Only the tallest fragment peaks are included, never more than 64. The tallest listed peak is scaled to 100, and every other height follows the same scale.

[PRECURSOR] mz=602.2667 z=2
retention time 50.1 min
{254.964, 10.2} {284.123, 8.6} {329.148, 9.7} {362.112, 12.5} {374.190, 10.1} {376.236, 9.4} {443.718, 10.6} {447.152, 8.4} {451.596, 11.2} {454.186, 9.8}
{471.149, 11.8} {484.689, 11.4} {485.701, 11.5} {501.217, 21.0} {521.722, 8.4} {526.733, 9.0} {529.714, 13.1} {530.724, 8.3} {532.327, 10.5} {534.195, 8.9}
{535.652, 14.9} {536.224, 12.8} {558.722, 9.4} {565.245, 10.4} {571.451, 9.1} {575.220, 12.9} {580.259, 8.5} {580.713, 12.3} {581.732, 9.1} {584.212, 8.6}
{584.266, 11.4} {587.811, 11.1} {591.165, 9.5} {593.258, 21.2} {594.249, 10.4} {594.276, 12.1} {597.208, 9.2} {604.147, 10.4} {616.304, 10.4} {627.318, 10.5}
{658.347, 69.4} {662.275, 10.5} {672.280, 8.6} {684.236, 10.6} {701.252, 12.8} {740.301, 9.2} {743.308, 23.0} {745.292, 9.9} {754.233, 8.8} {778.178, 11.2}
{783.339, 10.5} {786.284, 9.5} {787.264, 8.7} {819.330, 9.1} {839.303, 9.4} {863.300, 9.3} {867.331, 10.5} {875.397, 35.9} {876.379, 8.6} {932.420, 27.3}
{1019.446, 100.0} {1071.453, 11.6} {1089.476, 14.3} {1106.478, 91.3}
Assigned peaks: 329.15 b4, 362.11 int(SGGC[Carbamidomethyl]), 501.22 y11-H2O^2+, 593.26 precursor-H2O^2+, 658.35 y7, 867.33 b10-H2O, 875.40 y9, 932.42 y10, 1019.45 y11, 1106.48 y12
Likeliest peptide: PSSGGC[Carbamidomethyl]GPANTAK
Chance of being right: 85%
Formula: C47H78N16O19S | Calculated monoisotopic mass: 1202.5350 Da | Precursor error: -13.4 ppm | Share of listed intensity explained: 41% | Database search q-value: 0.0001 | Neutral mass: 1202.519 Da | Specificity: one end was not made by the enzyme | Order not fixed by the main ion series: G5-C6, G7-K13

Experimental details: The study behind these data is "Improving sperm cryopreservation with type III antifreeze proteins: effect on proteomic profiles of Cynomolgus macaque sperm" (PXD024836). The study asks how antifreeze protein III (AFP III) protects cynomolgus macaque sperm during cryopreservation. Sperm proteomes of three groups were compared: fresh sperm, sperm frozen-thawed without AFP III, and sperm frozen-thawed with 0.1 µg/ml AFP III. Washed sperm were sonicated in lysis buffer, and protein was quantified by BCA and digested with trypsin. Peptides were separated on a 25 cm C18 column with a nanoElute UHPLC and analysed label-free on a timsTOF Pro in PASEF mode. The sample: organism: Macaca fascicularis; material: sperm. For digestion, trypsin was used. For these measurements the instrument was timsTOF Pro.